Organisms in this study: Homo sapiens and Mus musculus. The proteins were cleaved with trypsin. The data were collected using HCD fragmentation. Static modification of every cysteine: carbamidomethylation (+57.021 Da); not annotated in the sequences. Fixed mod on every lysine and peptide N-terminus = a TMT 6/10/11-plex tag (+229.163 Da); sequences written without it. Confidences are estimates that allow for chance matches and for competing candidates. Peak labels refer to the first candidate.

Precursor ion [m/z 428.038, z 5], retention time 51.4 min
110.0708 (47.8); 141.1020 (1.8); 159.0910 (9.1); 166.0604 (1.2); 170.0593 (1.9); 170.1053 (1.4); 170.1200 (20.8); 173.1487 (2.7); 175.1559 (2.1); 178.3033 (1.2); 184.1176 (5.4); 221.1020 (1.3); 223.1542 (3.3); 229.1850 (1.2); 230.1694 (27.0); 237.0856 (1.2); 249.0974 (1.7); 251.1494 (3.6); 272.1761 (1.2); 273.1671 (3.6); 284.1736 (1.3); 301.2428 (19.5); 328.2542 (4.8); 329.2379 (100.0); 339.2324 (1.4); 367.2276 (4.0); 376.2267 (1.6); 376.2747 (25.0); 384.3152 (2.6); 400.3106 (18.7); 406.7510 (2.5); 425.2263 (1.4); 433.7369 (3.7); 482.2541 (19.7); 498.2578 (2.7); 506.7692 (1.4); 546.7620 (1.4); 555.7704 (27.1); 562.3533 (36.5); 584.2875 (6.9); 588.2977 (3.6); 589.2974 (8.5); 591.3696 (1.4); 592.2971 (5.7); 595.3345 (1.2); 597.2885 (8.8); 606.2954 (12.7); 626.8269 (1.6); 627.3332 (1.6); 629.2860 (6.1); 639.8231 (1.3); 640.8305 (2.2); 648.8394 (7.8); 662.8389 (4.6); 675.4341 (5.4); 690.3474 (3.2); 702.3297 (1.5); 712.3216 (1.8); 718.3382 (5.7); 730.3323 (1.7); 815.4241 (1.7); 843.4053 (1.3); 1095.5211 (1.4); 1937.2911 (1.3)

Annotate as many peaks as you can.
376.2747 [y1 +K], 562.3533 [y2 +W], 675.4341 [y3 +I], 406.7510 [y4^2 +H], 367.2276 [b1 +H], 184.1176 [b1^2], 482.2541 [b2 +D], 595.3345 [b3 +I], 376.2267 [b4^2 +R], 251.1494 [b4^3], 433.7369 [b5^2 +D], 498.2578 [b6^2 +E], 555.7704 [b7^2 +D], 606.2954 [b8^2 +T], 662.8389 [b9^2 +I], 273.1671 [y2-17^2], 627.3332 [y8-17^2], 425.2263 [b5-17^2], 546.7620 [b7-18^2], 597.2885 [b8-18^2], 339.2324 [a1], 110.0708 [imm(H)], 159.0910 [imm(W)], 230.1694 [whole tag]

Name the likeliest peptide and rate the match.
HDIRDEDTIHIWK (0.99)